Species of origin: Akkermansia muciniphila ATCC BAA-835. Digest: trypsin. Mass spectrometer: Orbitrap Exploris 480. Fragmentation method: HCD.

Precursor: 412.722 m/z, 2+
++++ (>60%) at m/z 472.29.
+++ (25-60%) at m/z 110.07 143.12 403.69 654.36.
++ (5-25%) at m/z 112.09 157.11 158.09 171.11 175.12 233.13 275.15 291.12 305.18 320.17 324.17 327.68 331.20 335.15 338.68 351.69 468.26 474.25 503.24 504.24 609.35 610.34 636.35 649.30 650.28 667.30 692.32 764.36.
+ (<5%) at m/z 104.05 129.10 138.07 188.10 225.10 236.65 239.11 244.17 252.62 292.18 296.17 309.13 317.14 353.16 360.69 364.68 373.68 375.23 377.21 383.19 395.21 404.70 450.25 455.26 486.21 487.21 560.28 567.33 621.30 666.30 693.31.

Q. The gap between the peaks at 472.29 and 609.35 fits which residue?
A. The match is histidine (H): gap 137.06, residue mass 137.06.

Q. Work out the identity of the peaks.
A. 175.12: y1, 375.23: y3, 472.29: y4, 236.65: y4++, 609.35: y5, 305.18: y5++, 353.16: b3, 157.11: y1-H2O, 158.09: y1-NH3, 455.26: y4-NH3, 296.17: y5-H2O++, 335.15: b3-H2O, 188.10: a2, 110.07: imm H, 112.09: imm R-NH3

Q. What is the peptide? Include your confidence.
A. NTHPSLR
Match probability: 98%
Probably co-isolated: AVSVHSPK/2 at m/z 412.73, with 171.11: b2, 244.17: y2, 331.20: y3, 468.26: y4, 567.33: y5, 654.36: y6